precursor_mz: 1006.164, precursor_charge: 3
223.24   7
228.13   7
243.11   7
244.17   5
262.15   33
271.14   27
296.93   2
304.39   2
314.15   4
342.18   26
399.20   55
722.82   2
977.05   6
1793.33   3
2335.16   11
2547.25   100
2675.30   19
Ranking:
1) (+43.01)-LNAGAPDGSADSMAALRSGLNELKSAVDSR (toss-up)
Explained peaks:
m/z 228.13: int(LN)
m/z 243.11: int(NAG)
m/z 262.15: y2
m/z 271.14: b2
m/z 314.15: int(NAGA)
m/z 342.18: b3
m/z 399.20: b4
m/z 2335.16: y23
m/z 2547.25: y25
m/z 2675.30: y27

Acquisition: The sample derives from Nitrososphaera viennensis EN76. Peptides were generated by digestion with trypsin. Instrument = Q Exactive Plus. Multiply charged fragments may be listed at their singly charged m/z, since the data were charge-deconvoluted.